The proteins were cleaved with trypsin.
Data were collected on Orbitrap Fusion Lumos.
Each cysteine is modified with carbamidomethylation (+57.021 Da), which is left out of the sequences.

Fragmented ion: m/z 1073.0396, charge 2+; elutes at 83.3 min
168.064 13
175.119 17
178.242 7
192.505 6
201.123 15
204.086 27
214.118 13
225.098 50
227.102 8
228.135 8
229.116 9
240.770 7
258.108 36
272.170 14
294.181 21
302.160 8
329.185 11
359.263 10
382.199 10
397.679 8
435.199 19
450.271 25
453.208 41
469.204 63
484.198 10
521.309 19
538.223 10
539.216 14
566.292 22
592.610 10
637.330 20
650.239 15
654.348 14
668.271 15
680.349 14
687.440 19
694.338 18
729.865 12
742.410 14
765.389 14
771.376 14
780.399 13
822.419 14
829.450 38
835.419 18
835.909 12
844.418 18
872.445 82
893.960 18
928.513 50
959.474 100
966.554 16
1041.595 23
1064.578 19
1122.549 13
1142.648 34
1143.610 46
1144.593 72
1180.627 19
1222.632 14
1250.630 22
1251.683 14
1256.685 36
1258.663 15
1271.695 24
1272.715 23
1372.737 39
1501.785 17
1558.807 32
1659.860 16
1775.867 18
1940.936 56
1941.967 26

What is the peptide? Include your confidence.
AADLDTGETETIVSSGLVNPR
Probability: 99%

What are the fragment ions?
175.12 → y1
258.11 → b3
272.17 → y2
521.31 → y10++
742.41 → y7
829.45 → y8
928.51 → y9
1041.60 → y10
1142.65 → y11
1271.70 → y12
1372.74 → y13
1501.79 → y14
1558.81 → y15
1659.86 → y16
Probable co-eluting peptide: HSIDLAQSIVDAHATQVLVK [z=2] - b2 225.10, y3 359.26, b4 453.21, b5 566.29, b6 637.33, y6 687.44, b7 765.39, b12 1250.63